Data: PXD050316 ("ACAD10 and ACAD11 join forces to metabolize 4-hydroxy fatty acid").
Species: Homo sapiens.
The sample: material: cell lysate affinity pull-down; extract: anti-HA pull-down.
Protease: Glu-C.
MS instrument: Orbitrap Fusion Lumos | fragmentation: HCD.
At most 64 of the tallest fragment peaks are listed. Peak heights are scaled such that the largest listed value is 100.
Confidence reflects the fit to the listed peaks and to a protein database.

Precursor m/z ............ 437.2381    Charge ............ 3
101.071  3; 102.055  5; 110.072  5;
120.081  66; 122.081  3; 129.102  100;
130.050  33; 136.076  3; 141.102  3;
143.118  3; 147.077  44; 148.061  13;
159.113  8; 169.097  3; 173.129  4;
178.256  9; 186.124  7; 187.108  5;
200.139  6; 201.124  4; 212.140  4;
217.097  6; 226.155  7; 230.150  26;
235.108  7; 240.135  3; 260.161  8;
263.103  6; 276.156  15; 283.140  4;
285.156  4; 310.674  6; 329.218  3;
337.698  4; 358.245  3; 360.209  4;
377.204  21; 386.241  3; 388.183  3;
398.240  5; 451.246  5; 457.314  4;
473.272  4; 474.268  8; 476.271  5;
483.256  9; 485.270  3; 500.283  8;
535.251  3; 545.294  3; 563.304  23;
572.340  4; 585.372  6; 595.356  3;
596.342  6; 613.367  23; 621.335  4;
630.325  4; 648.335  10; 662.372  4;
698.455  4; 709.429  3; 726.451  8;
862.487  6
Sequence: FDGKSLVSVTKE
P(correct): 0.99
Not ruled out: none found
Modifications: none; Elemental formula: C58H96N14O20; Theoretical neutral mass: 1308.6925 Da; Precursor mass error: -0.0 ppm; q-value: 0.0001; Observed mass: 1308.692 Da; Residues whose order the peaks leave open: F1-D2, G3-K4
Marked peaks: 102.055 immonium E, 120.081 immonium F, 130.050 y1-H2O, 148.061 y1, 235.108 a2, 263.103 b2, 276.156 y2, 329.218 internal-KSL, 377.204 y3, 386.241 internal-GKSL, 388.183 internal-DGKS, 476.271 y4, 535.251 b5, 545.294 y5-H2O, 563.304 y5, 630.325 b6-H2O, 648.335 b6, 662.372 y6, 862.487 y8